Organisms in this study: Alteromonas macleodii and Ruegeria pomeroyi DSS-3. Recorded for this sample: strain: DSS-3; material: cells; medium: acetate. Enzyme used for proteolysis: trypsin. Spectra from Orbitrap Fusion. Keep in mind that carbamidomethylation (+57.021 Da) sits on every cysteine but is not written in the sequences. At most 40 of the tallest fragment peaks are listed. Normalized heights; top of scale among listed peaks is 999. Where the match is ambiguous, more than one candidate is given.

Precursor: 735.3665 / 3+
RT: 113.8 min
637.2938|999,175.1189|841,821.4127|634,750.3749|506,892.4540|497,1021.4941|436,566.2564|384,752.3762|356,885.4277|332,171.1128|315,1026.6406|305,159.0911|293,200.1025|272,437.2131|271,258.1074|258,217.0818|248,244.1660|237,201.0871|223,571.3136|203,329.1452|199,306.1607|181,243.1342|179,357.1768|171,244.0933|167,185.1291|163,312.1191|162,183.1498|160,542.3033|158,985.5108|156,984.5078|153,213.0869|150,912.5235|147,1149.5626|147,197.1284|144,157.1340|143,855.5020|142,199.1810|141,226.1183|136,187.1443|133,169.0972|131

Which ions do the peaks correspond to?
157.1340 -> AL-28 internal, 171.1128 -> b2, 175.1189 -> y1, 185.1291 -> AL internal, 200.1025 -> QA internal, 201.0871 -> AE internal, 258.1074 -> QE internal, 329.1452 -> AQE internal, 357.1768 -> b4, 437.2131 -> y3, 566.2564 -> y4, 571.3136 -> b6, 637.2938 -> y5, 750.3749 -> y6, 821.4127 -> y7, 885.4277 -> b9, 892.4540 -> y8, 984.5078 -> b10, 985.5108 -> b10 M+1, 1021.4941 -> y9, 1149.5626 -> y10

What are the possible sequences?
VAEGTLQADVAQEAALAEFDR
Match confidence: very strong, 99%

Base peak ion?
The ion at m/z 637.2938 is y5, corresponding to the last 5 residues (AEFDR), charge 1+.

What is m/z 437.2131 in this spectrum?
m/z 437.2131 is y3: the last 3 residues (FDR), charge 1+.

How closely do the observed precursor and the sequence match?
A theoretical m/z of 735.3658 puts the error at +0.9 ppm.